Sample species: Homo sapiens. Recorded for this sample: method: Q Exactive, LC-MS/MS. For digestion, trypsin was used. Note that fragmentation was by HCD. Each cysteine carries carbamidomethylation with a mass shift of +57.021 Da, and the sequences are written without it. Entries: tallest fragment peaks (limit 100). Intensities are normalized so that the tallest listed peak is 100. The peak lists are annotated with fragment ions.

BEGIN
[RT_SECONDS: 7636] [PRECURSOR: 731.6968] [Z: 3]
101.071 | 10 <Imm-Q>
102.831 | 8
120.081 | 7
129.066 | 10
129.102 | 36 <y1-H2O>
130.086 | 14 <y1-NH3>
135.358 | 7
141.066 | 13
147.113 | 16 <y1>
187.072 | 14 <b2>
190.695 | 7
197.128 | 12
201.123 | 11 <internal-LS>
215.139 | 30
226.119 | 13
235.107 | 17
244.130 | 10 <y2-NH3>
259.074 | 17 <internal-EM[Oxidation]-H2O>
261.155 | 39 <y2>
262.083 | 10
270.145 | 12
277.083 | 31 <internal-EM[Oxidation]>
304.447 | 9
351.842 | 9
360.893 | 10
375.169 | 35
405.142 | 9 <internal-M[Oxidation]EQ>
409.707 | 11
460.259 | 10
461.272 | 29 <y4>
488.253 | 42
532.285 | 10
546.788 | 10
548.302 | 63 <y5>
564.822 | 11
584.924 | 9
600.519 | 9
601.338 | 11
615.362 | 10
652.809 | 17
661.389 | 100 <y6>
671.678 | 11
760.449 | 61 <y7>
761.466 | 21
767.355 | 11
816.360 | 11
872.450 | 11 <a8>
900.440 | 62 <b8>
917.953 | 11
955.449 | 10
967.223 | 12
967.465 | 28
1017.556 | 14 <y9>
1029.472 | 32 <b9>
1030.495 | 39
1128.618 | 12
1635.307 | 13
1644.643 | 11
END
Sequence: ADDTERLVEM[Oxidation]EQVLSSLNK
Estimated confidence: confident
Alternatives: none in contention
Monoisotopic mass: 2192.0631 Da | Cleavages seen: 10 of 18 | Source protein: ABC-type organic anion transporter ABCA8 (ABCA8, O94911)